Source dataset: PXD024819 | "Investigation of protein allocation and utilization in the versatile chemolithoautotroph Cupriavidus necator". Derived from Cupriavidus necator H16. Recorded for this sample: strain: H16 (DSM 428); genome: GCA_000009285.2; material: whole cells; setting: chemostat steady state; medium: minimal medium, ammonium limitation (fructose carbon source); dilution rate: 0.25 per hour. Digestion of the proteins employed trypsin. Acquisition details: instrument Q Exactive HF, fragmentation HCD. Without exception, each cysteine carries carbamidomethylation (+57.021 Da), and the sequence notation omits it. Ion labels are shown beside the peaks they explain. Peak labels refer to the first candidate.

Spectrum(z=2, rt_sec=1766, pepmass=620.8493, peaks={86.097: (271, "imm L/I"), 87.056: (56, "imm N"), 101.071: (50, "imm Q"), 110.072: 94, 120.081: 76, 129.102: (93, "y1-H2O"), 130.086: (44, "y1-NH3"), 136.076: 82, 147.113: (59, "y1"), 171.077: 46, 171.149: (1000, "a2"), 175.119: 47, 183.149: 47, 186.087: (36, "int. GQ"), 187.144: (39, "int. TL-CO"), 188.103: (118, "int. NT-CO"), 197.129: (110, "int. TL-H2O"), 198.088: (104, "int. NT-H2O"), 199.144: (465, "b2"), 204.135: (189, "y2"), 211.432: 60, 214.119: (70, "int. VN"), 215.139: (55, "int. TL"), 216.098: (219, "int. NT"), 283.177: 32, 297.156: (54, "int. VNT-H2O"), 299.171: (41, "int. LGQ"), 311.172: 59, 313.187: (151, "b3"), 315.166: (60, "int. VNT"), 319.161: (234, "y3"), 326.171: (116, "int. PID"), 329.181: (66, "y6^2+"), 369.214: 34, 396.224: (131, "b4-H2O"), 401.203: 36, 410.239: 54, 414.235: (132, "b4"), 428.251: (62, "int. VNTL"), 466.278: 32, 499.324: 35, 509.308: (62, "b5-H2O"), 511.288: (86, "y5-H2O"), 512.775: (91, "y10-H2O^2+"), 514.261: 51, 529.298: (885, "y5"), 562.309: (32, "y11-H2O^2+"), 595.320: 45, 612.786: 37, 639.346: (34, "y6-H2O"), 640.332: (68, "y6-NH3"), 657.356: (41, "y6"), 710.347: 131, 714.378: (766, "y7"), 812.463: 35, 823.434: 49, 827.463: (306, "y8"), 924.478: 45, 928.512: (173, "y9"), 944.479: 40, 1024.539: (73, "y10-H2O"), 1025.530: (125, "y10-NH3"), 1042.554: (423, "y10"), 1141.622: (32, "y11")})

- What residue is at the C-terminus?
  K, that is, lysine.

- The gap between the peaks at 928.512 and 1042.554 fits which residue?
  A gap of 114.042 fits asparagine (N), residue mass 114.043.

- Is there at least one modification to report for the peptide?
  None to report.

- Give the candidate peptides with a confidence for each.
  {"VVNTLGQPIDGK": "firm, 99%"}

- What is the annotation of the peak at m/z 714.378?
  m/z 714.378 is y7: the last 7 residues (GQPIDGK), charge 1+.

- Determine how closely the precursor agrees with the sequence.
  The theoretical m/z is 620.8484, which gives an error of +1.4 ppm.